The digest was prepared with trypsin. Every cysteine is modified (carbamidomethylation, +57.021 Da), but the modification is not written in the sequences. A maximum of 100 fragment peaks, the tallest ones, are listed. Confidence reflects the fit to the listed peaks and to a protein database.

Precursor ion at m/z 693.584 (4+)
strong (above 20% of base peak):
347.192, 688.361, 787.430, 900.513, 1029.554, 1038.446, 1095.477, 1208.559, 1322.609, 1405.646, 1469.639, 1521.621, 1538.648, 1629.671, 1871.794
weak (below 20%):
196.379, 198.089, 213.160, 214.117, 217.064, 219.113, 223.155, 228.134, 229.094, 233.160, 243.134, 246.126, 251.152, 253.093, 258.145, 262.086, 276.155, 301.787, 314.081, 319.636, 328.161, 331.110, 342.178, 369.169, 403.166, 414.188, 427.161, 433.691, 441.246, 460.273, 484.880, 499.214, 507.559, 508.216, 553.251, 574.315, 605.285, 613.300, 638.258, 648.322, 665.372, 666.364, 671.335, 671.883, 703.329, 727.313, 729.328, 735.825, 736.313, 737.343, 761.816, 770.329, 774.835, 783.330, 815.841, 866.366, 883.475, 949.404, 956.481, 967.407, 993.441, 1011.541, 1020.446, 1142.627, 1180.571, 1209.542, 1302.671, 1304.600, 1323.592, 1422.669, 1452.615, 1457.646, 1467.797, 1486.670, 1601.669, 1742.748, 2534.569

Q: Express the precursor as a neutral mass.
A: 2770.307 Da [(m/z − 1.00728) × 4].

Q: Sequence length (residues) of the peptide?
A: Its length is 24 residues.

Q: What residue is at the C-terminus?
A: K, that is, lysine.

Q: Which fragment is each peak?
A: 276.16 [y2 +EK]; 347.19 [y3 +A]; 460.27 [y4 +I]; 574.32 [y5 +N]; 688.36 [y6 +N]; 787.43 [y7 +V]; 900.51 [y8 +L]; 1029.55 [y9 +E]; 1142.63 [y10 +L]; 1302.67 [y11 +C]; 253.09 [b2 +HD]; 638.26 [b5 +NRD]; 319.64 [b5++]; 369.17 [b6++ +V]; 866.37 [b7 +E]; 433.69 [b7++]; 967.41 [b8 +T]; 1038.45 [b9 +A]; 1095.48 [b10 +G]; 1208.56 [b11 +L]; 1322.61 [b12 +N]; 1469.64 [b13 +M(ox)]; 1629.67 [b14 +C]; 1742.75 [b15 +L]; 1871.79 [b16 +E]; 258.15 [y2-H2O]; 671.34 [y6-NH3]; 883.48 [y8-NH3]; 1011.54 [y9-H2O]; 949.40 [b8-H2O]; 1020.45 [b9-H2O]; 1304.60 [b12-H2O]; 1405.65 [b13-CH4SO]; 1452.62 [b13-NH3]; 1180.57 [a11]; 1601.67 [a14]; 213.16 [int LV]; 214.12 [int VN]; 228.13 [int LN]; 229.09 [int NN]; 243.13 [int LE]; 262.09 [int NM(ox)]; 328.16 [int VNN]; 342.18 [int NNI]; 403.17 [int CLE]; 441.25 [int LVNN]

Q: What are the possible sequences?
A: HDNRDVETAGLNM(ox)CLELVNNIAEK
How sure: very strong, 99%

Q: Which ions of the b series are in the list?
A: b2, b5, b6, b7, b8, b9, b10, b11, b12, b13, b14, b15 and b16.